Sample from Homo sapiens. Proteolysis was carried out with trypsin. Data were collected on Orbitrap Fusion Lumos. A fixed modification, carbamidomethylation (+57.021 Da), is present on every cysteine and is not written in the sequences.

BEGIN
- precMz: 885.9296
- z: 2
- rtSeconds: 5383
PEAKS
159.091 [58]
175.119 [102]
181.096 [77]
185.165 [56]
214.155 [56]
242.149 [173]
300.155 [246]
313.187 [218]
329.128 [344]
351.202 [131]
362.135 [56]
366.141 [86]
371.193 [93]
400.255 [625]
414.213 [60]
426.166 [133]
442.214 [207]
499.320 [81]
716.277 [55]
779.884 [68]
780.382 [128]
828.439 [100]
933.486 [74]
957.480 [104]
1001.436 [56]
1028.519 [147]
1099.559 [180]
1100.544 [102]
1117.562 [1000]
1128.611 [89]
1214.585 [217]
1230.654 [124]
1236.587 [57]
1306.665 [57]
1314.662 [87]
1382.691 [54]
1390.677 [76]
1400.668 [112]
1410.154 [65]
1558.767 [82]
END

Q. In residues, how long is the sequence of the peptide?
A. It contains 17 residues.

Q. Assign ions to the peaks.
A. 400.255 y4 | 499.320 y5 +V | 828.439 y8 +EAE | 957.480 y9 +E | 1028.519 y10 +A | 1099.559 y11 +A | 1214.585 y12 +D | 1400.668 y13 +W | 300.155 b3 +GEL | 371.193 b4 +A | 159.091 imm. W

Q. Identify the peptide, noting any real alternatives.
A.
1. GELAWDAAEEAEVPGVK	firm

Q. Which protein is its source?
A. Chloride intracellular channel protein 6 (CLIC6, Q96NY7), residues 324 to 340.

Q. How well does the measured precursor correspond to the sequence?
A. From the calculated m/z, 885.9309, an error of -1.4 ppm follows.

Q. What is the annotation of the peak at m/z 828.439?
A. The ion y8 accounts for m/z 828.439: the last 8 residues (EAEVPGVK), charge 1+.

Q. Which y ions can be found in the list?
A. y4, y5, y8, y9, y10, y11, y12 and y13.